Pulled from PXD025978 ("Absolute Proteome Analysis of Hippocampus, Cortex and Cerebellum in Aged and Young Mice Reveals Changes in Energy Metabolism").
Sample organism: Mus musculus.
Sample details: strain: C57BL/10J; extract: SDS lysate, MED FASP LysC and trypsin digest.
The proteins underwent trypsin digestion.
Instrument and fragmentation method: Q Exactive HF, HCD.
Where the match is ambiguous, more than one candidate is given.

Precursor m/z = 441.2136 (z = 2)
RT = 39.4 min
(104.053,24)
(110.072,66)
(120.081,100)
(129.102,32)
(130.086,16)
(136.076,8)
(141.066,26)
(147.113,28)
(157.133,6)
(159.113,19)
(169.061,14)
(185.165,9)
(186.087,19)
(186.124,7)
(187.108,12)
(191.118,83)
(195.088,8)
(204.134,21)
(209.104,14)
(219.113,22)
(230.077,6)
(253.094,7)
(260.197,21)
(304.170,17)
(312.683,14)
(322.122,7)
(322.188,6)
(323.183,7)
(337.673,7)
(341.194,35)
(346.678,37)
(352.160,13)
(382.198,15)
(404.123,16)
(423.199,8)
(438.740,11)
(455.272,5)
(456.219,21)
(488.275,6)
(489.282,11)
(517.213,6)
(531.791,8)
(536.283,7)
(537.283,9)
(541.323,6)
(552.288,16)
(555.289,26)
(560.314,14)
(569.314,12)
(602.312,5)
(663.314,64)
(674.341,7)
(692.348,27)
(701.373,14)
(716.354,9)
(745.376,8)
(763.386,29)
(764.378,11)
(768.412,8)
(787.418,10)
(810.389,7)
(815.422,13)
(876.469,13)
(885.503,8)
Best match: AFCAGGDIK (prob. 0.99)
Modified residues: none; Chemical formula: C38H60N10O12S; Monoisotopic mass: 880.4113 Da; Precursor mass error: +1.5 ppm; Bond coverage: 5 of 8; Source protein: 3-hydroxyisobutyryl-CoA hydrolase, mitochondrial (Hibch, Q8QZS1); Location: 92-100; Stretches of unproven order: A4-D7
Fragment matches: [(120.081, "imm. F"), (129.102, "y1-H2O"), (130.086, "y1-NH3"), (147.113, "y1"), (186.087, "internal AGG"), (191.118, "a2"), (219.113, "b2"), (230.077, "internal GGD"), (260.197, "y2"), (322.122, "b3"), (663.314, "y7"), (810.389, "y8")]